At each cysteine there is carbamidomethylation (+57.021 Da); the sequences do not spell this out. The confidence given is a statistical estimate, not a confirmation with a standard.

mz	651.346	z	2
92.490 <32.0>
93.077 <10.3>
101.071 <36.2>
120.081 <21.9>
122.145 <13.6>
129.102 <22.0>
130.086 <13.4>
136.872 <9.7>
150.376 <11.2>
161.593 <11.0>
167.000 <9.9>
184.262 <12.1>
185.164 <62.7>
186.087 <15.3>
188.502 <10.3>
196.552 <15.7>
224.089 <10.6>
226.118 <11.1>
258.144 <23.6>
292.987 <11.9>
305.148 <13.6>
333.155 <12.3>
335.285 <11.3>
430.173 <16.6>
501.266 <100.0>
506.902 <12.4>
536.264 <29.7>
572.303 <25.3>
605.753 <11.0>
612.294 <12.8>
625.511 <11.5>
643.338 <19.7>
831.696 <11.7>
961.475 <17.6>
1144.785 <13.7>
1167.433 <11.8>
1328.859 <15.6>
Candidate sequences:
* LVQGFNAAPQEK, very likely, 90%
Elemental formula: C58H92N16O18 | Monoisotopic mass: 1300.6776 Da | Explained intensity: 58% | Backbone bonds with an ion: 4 of 11 | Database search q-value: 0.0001 | Protein match: MMS19 nucleotide excision repair protein (MMS19, A0A671TTN8) | Residues: 907-918 | Taxon: Sparus aurata | Precursor neutral mass: 1300.677 Da
Ions assigned: 501.266 y4, 572.303 y5 +A, 643.338 y6 +A, 961.475 y9 +GFN, 129.102 y1-H2O, 130.086 y1-NH3, 258.144 y2-H2O, 536.264 y10-H2O²⁺, 185.164 a2, 186.087 internal-QG, 226.118 internal-PQ, 333.155 internal-QGF, 101.071 immonium Q, 120.081 immonium F

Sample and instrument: This one is from Sparus aurata. Sample details: material: liver; trial: overcrowding; time: 54 days. Proteolysis was carried out with trypsin. Source instrument: Q Exactive.